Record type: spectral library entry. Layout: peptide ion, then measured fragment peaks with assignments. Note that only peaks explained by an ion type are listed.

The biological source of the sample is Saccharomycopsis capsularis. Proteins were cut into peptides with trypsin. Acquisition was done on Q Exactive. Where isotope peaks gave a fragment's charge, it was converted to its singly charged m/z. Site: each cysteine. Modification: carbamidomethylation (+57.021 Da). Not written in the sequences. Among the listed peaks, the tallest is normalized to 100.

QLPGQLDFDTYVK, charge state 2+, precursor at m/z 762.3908
214.154: 100 [a2]
1282.626: 90 [y11]
283.139: 64 [int(PGQ)]
147.112: 35 [y1]
887.407: 34 [y7]
136.075: 26 [immonium Y]
1000.485: 25 [y8]
224.138: 22 [b2-H2O]
242.148: 18 [b2]
130.086: 18 [y1-NH3]
246.180: 17 [y2]
510.289: 16 [y4]
129.102: 16 [y1-H2O]
101.071: 15 [a1]
511.247: 15 [int(PGQLD)]
1185.568: 15 [y10]
772.380: 13 [y6]
155.081: 12 [int(PG)]
120.080: 12 [immonium F]
396.222: 11 [b4]
625.316: 10 [y5]
1110.534: 8 [y9-H2O]
225.122: 8 [b2-NH3]
127.086: 7 [int(PG-CO)]
633.302: 6 [y11-NH3++]
265.117: 5 [int(TY)]
186.088: 4 [int(GQ)]
368.227: 4 [a4]
201.123: 4 [int(LD-CO)]
658.314: 4 [int(PGQLDF)]
237.123: 3 [int(TY-CO)]
1111.518: 3 [y9-NH3]
1128.543: 3 [y9]
379.194: 3 [b4-NH3]
409.245: 3 [y3]
378.130: 3 [int(DFD)]
339.201: 2 [b3]
228.170: 2 [y2-H2O]
380.146: 2 [int(DTY)]
211.141: 2 [int(LP)]
1261.560: 1 [b11-NH3]
229.115: 1 [int(LD)]
Estimated probability: 99%

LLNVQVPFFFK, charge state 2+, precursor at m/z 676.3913
685.366: 100 [y5]
199.179: 81 [a2]
186.122: 41 [int(NV-CO)]
227.174: 41 [b2]
341.216: 37 [b3]
392.194: 29 [int(PFF)]
228.133: 27 [int(LN)]
784.434: 27 [y6]
441.245: 26 [y3]
120.080: 24 [immonium F]
245.127: 23 [int(PF)]
895.465: 22 [y7-NH3]
147.112: 19 [y1]
294.178: 17 [y2]
129.102: 17 [y1-H2O]
214.117: 16 [int(NV)]
217.132: 14 [int(PF-CO)]
912.490: 13 [y7]
342.175: 12 [int(NVQ)]
1011.555: 11 [y8]
1125.591: 10 [y9]
440.286: 8 [b4]
130.086: 8 [y1-NH3]
539.259: 8 [int(PFFF)]
200.139: 8 [int(LN-CO)]
327.200: 7 [int(LNV)]
101.071: 6 [immonium Q]
267.148: 5 [int(FF-CO)]
412.289: 5 [a4]
295.141: 4 [int(FF)]
588.310: 4 [y4]
491.261: 4 [int(VPFF)]
551.312: 2 [b5-NH3]
197.127: 2 [int(VP)]
Estimated probability: 99%

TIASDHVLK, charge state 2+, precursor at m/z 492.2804
187.144: 100 [a2]
769.418: 28 [y7]
215.139: 12 [b2]
411.161: 12 [int(ASDH)]
110.072: 6 [immonium H]
698.384: 6 [y6]
129.102: 6 [y1-H2O]
147.113: 5 [y1]
340.124: 4 [int(SDH)]
130.086: 4 [y1-NH3]
237.134: 4 [int(HV)]
496.321: 3 [y4]
253.093: 2 [int(DH)]
751.402: 2 [y7-H2O]
439.191: 2 [int(SDHV)]
131.081: 2 [int(AS-CO)]
260.197: 2 [y2]
359.264: 2 [y3]
352.161: 1 [int(DHV)]
159.076: 1 [int(AS)]
209.141: 1 [int(HV-CO)]
Estimated probability: 99%

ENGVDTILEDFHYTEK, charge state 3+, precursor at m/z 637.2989
1181.545: 100 [y9]
129.102: 90 [y1-H2O]
1068.458: 71 [y8]
120.081: 58 [immonium F]
226.082: 57 [b2-H2O]
147.113: 51 [y1]
110.071: 50 [immonium H]
939.419: 40 [y7]
130.086: 36 [y1-NH3]
102.055: 33 [a1]
136.076: 32 [immonium Y]
540.265: 29 [y4]
1510.690: 26 [y12]
330.165: 22 [y5-H2O++]
677.319: 20 [y5]
377.202: 20 [y3]
283.103: 18 [b3-H2O]
258.144: 17 [y2-H2O]
647.815: 11 [y10++]
301.114: 11 [b3]
272.123: 10 [int(GVD)]
244.092: 10 [b2]
276.155: 9 [y2]
358.159: 9 [int(LED)]
598.252: 8 [b6-H2O]
698.340: 7 [y11++]
373.171: 7 [int(GVDT)]
227.065: 7 [b2-NH3]
412.700: 6 [y6++]
470.211: 5 [y7++]
531.222: 5 [int(HYTE)]
382.171: 5 [b4-H2O]
806.371: 5 [y6-H2O]
400.158: 5 [int(DFH)]
Estimated probability: 99%